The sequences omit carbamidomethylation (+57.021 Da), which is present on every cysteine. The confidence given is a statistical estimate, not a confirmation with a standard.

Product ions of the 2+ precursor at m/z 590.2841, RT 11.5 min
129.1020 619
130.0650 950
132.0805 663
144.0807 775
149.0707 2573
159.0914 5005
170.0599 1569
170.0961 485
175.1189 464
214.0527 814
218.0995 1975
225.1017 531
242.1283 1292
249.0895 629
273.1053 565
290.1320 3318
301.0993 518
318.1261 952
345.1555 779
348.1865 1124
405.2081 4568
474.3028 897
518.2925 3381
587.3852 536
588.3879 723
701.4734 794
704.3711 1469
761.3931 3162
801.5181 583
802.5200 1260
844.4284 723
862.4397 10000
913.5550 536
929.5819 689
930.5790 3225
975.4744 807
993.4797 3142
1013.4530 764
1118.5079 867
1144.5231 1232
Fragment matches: 129.1020 = y1-H2O, 159.0914 = imm W, 290.1320 = a2, 318.1261 = b2, 345.1555 = internal TGW, 348.1865 = y4, 405.2081 = y5, 518.2925 = y6, 704.3711 = y7, 761.3931 = y8, 844.4284 = y9-H2O, 862.4397 = y9, 975.4744 = y10-H2O, 993.4797 = y10
Proposed peptides:
1) WMTGWLGGGSK (near certain)
Chemical formula: C54H78N14O14S; Monoisotopic mass: 1178.5543 Da; Share of listed intensity explained: 60%; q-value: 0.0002; Observed mass: 1178.554 Da; Residues whose order the peaks leave open: G8-K11

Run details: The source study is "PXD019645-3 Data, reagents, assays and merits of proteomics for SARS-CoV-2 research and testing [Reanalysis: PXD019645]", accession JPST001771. Sample details: material: cells. For digestion, trypsin was used. Spectra from Orbitrap Fusion Lumos.